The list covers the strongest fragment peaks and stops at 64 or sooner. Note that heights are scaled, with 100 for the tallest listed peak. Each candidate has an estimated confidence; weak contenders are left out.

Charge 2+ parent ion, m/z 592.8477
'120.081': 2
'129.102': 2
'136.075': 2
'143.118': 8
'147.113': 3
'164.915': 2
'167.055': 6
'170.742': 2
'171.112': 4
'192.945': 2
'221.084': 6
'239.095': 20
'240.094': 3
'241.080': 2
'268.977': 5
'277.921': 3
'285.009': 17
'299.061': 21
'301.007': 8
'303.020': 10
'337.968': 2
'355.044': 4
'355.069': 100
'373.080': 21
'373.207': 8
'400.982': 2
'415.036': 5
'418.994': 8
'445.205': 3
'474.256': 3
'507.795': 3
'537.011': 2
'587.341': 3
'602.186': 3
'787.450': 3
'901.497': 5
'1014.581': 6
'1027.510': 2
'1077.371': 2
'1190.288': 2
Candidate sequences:
#1 GILNK(+72.02)LTPEK (prob. 0.40)
Peak identities:
m/z 373.207: y3+
m/z 143.118: a2+
m/z 1014.581: y8+
m/z 901.497: y7+
m/z 171.112: b2+
m/z 147.113: y1+
m/z 787.450: y6+
m/z 587.341: y5+
m/z 507.795: y8++
m/z 474.256: y4+
m/z 129.102: y1-H2O+

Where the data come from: Derived from Frankliniella sp. BIOUG14947-G11. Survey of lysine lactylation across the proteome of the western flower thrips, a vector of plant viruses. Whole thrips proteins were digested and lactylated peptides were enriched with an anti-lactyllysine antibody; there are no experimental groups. Experimental condition: material: whole insect; extract: anti-lactyllysine immunoaffinity enrichment. Digested with trypsin. Which instrument and fragmentation? Q Exactive HF and HCD.